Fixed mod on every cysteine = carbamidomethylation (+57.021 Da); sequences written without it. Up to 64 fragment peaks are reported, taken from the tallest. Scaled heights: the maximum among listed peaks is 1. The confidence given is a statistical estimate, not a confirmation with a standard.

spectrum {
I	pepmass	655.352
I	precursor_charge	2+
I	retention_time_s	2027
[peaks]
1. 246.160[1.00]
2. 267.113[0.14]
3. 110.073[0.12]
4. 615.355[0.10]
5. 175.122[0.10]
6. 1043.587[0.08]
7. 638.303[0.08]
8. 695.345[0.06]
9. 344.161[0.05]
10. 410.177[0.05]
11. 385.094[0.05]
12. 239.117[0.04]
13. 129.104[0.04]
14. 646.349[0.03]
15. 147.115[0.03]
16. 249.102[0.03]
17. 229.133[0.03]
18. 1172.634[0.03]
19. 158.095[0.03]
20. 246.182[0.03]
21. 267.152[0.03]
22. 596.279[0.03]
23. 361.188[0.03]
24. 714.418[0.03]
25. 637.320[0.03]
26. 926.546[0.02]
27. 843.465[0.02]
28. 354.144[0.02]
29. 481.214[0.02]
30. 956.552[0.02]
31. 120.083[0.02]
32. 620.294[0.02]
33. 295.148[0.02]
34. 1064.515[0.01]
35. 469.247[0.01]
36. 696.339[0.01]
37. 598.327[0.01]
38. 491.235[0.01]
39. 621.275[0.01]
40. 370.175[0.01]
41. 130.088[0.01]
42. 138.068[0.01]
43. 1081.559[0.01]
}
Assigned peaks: 147.12 = y1 +K | 246.18 = y2 +V | 615.36 = y6 | 714.42 = y7 +V | 843.47 = y8 +E | 956.55 = y9 +L | 1043.59 = y10 +S | 1172.63 = y11 +E | 267.11 = b2 +HE | 354.14 = b3 +S | 596.28 = b5 +LE | 695.35 = b6 +V | 1064.52 = b10 | 129.10 = y1-H2O | 130.09 = y1-NH3 | 598.33 = y6-NH3 | 249.10 = b2-H2O | 239.12 = a2 | 646.35 = parent-H2O(2+) | 370.18 = int. PASN | 469.25 = int. PASNV | 110.07 = Imm-H
First choice: HESLEVPASNVK
Est. probability: 0.99
Formula: C56H92N16O20
Calculated mass: 1308.6674 Da
Intensity explained: 36%
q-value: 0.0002
Taxon: Brochothrix thermosphacta
Residues whose order the peaks leave open: P7-N10

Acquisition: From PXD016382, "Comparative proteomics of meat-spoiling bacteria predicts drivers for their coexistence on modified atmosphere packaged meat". Experimental condition: material: bacterial cells; medium: meat simulation medium; time: exponential growth phase. The digest was prepared with trypsin. How were the spectra acquired? On Q Exactive HF-X, using HCD.